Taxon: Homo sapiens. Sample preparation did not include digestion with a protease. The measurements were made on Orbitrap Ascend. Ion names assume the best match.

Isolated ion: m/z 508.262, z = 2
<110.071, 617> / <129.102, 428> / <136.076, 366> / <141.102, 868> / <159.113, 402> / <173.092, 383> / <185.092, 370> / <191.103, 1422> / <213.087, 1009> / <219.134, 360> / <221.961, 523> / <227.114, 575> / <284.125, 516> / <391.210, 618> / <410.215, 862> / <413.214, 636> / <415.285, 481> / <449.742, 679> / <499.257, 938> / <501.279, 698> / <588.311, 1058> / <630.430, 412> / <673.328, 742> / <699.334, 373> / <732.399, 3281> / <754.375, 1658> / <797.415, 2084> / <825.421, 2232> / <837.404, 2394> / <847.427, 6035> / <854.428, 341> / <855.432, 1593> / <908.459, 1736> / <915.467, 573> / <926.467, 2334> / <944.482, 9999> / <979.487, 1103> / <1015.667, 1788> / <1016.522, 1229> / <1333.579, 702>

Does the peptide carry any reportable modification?
The answer is no.

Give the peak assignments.
  191.103 y2 +TA
  732.399 y7
  847.427 y8 +D
  944.482 y9 +P
  284.125 b3 +APD
  825.421 b8
  413.214 b8(2+)
  926.467 b9 +T
  173.092 y2-H2O
  908.459 b9-H2O
  141.102 a2
  499.257 parent-H2O(2+)
  185.092 int(PD-CO)
  213.087 int(PD)

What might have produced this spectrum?
APDGTRNLTA (almost certain)

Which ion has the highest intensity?
m/z 944.482 corresponds to y9, i.e. the last 9 residues (PDGTRNLTA), charge 1+.

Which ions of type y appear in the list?
y2, y7, y8 and y9.